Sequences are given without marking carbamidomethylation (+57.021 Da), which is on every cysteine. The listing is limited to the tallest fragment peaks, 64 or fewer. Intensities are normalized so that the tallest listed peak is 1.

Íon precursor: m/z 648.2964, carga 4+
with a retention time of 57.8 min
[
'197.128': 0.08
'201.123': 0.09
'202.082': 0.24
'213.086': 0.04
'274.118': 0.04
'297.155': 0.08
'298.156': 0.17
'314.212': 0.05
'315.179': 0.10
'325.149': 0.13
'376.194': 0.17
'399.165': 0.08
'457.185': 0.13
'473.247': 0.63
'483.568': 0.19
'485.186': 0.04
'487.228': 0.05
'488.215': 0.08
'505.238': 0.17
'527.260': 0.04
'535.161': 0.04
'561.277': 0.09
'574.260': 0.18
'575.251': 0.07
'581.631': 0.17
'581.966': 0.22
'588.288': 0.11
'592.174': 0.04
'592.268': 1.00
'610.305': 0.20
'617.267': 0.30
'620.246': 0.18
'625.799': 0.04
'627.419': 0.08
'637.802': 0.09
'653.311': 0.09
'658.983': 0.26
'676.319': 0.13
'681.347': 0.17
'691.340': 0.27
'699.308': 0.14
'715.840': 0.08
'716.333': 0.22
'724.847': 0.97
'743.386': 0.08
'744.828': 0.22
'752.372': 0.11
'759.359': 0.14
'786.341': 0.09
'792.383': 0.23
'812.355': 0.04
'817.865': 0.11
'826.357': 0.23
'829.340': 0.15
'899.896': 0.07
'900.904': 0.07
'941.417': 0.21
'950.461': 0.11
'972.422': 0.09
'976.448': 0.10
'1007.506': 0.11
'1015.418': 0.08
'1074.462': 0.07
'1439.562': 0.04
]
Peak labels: {"376.194": "y3+", "505.238": "y4+", "592.268": "y5+", "691.340": "y6+", "792.383": "y7+", "1074.462": "y18++", "202.082": "b2+", "744.828": "b13++", "826.357": "b14++", "899.896": "b15++", "487.228": "y4-H2O+", "488.215": "y4-NH3+", "574.260": "y5-H2O+", "575.251": "y5-NH3+", "297.155": "b3-H2O+", "941.417": "b16-H2O++"}
Potential peptides:
- SNLKPGYTESCHNYFTVSENSR - 90%
Chemical formula: C110H164N32O39S
Backbone bonds with an ion: 9 of 21
Protein's organism: Nematostella vectensis
Measured neutral mass: 2589.156 Da

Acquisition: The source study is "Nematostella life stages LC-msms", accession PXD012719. The sample was obtained from Nematostella vectensis. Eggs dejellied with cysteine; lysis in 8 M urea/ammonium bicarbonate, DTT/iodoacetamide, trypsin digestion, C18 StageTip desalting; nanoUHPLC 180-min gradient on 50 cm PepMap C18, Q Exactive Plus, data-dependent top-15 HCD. Digestion: trypsin. Fragmentation was carried out by HCD.